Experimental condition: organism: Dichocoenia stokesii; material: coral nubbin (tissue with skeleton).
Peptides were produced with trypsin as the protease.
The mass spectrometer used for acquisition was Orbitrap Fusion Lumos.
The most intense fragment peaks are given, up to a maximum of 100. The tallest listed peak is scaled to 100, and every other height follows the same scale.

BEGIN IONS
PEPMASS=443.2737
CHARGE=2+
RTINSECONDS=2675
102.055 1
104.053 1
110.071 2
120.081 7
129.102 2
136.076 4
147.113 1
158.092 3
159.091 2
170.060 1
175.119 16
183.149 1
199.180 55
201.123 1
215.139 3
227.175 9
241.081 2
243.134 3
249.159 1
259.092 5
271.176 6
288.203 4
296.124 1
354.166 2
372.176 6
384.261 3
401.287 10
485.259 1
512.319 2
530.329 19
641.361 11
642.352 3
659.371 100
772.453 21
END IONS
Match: LLEELLR (long shot) / ILEEIIR (long shot) / LLEELIR (long shot) / ILEELLR (long shot)
The sequence fits with Ile and with Leu.
Observed mass: 884.533 Da
Fragment assignments, assuming the first: imm. E at 102.055; y_1-NH3 at 158.092; y_1 at 175.119; a_2 at 199.180; LE-CO internal at 215.139; b_2 at 227.175; EE-H2O internal at 241.081; LE internal at 243.134; EE internal at 259.092; y_2-NH3 at 271.176; y_2 at 288.203; LEE-H2O internal at 354.166; LEE internal at 372.176; y_3-NH3 at 384.261; y_3 at 401.287; b_4 at 485.259; y_4-H2O at 512.319; y_4 at 530.329; y_5-H2O at 641.361; y_5 at 659.371; y_6 at 772.453